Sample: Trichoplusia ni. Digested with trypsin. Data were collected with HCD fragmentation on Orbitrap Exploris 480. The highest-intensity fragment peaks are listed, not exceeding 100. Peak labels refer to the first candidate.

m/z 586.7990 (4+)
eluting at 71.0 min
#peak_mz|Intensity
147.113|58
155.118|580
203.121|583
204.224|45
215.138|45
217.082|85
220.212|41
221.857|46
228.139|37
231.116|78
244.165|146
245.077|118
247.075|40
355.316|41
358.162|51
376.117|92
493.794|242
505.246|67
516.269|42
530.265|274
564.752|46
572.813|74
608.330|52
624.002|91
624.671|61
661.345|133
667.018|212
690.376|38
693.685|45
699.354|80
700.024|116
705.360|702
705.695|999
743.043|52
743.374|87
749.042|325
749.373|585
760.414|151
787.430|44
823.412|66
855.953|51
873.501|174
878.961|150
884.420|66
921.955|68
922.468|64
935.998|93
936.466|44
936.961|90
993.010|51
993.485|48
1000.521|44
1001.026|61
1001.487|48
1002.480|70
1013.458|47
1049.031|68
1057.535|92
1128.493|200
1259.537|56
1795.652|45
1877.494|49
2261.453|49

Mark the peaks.
147.113,y1
203.121,a2
217.082,internal DE-CO
231.116,b2
244.165,y2
245.077,internal DE
247.075,internal MD
358.162,internal DEL
376.117,internal MDE
493.794,y8++
505.246,y4
608.330,y10++
624.002,y16+++
661.345,y5
667.018,y17+++
705.360,y18+++
705.695,y18+++ iso1
749.042,y19+++
749.373,y19+++ iso1
760.414,y6
873.501,y7
878.961,y15++
1049.031,y18-NH3++
1057.535,y18++

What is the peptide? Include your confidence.
VMDELNAREANDILVRTC(cam)PK
Reliability: confident, 99%

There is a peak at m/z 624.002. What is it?
The peak at m/z 624.002 is assigned to y16+++, which represents the last 16 residues (LNAREANDILVRTCPK), charge 3+.

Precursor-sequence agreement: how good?
The calculated value is m/z 586.7992, and the resulting error is -0.3 ppm.